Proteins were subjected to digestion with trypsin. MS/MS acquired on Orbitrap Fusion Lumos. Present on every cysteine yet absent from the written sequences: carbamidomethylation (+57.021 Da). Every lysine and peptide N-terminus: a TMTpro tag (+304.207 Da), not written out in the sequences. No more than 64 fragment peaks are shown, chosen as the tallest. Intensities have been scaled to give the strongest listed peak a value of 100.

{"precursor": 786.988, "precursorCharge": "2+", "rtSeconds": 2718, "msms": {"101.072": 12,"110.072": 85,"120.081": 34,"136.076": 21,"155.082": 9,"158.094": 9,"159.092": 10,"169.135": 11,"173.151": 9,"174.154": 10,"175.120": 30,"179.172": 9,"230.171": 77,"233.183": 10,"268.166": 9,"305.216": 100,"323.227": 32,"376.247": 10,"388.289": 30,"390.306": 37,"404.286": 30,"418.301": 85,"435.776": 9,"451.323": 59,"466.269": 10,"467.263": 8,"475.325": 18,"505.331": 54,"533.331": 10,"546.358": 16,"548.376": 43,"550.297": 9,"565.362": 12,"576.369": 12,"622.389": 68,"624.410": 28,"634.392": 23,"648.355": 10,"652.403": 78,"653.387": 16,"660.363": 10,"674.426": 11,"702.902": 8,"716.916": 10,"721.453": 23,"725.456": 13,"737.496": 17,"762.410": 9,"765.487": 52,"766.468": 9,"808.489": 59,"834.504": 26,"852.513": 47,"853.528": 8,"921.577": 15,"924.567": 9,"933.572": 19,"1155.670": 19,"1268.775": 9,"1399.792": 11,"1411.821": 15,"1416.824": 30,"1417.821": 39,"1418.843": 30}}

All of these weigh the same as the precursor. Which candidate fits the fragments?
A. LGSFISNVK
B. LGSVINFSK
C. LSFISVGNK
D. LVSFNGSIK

LSFISVGNK, option C. Matches among the b and y ions: 4 for A, 4 for B, 12 for C and 3 for D.

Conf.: 99%
Explained peaks: F immonium = 120.081, tag ion = 305.216, a1 = 390.306, b1 = 418.301, y1 = 451.323, b2 = 505.331, y2 = 565.362, y3 = 622.389, a3 = 624.410, b3-H2O = 634.392, b3 = 652.403, y4 = 721.453, a4 = 737.496, b4 = 765.487, y5 = 808.489, b5-H2O = 834.504, b5 = 852.513, y6 = 921.577, b6-H2O = 933.572, y8 = 1155.670